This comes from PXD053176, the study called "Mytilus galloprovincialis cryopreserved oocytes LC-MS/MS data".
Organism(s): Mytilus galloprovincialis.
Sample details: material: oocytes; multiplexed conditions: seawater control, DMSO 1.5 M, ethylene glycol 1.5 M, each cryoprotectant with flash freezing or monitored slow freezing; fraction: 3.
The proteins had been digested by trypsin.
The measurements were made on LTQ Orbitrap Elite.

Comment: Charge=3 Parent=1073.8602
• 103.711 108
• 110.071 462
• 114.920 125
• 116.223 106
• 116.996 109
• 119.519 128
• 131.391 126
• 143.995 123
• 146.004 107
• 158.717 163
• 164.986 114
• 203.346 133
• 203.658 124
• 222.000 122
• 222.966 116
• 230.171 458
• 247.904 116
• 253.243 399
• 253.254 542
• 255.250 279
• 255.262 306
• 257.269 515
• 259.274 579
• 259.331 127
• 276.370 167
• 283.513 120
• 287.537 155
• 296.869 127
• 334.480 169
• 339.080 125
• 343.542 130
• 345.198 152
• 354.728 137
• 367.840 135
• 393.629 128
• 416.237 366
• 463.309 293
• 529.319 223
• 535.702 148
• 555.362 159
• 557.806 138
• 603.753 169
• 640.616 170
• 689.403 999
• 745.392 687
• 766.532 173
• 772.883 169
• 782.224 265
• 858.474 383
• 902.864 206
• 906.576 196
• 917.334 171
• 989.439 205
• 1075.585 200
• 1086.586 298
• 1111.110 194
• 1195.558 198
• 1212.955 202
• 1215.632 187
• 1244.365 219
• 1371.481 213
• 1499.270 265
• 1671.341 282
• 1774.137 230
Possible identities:
1. (tmt)-DALTDLLDEFGTDDHEGQSELPESK(tmt) (confidence 90%)
Formula: C132[13C]8H217N31[15N]2O53
Calculated monoisotopic mass: 3218.5509 Da
Bond coverage: 9 of 24
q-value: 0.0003
From protein: Uncharacterized protein (MGAL_10B058180, A0A8B6GBL9)
Location: 250-274
Measured neutral mass: 3218.559 Da
Order not shown by the fragments: T4-D5, L7-D8, F10-L21, P22-E23, S24-K25
Marked peaks:
ion	m/z
y4	689.40
b5	745.39
imm H	110.07
intact tag	230.17
b6	858.47
b2	416.24
b8	1086.59
y2	463.31
b3	529.32
b9	1215.63
b1	345.20